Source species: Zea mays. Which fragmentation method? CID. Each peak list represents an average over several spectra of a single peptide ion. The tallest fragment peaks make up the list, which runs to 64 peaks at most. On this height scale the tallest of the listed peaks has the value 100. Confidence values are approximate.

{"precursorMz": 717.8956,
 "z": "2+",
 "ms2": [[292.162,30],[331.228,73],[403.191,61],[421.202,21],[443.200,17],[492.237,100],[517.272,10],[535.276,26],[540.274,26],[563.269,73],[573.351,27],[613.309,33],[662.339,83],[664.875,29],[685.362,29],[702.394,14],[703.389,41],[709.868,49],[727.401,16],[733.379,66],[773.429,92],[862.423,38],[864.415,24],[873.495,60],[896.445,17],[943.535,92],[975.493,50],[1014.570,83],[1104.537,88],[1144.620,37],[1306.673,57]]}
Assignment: KYEAAVAELELAK 0.99
PTMs: none; Calculated mass: 1433.7766 Da
Fragment annotation: y3 331.23; y5 573.35; y6 702.39; y7 773.43; y9 943.54; y10 1014.57; y12 1306.67; b2 292.16; b3 421.20; b4 492.24; b5 563.27; b6 662.34; b7 733.38; b8 862.42; b9 975.49; b10 1104.54; y6-NH3 685.36; b3-H2O 403.19; a5 535.28; AELE internal 443.20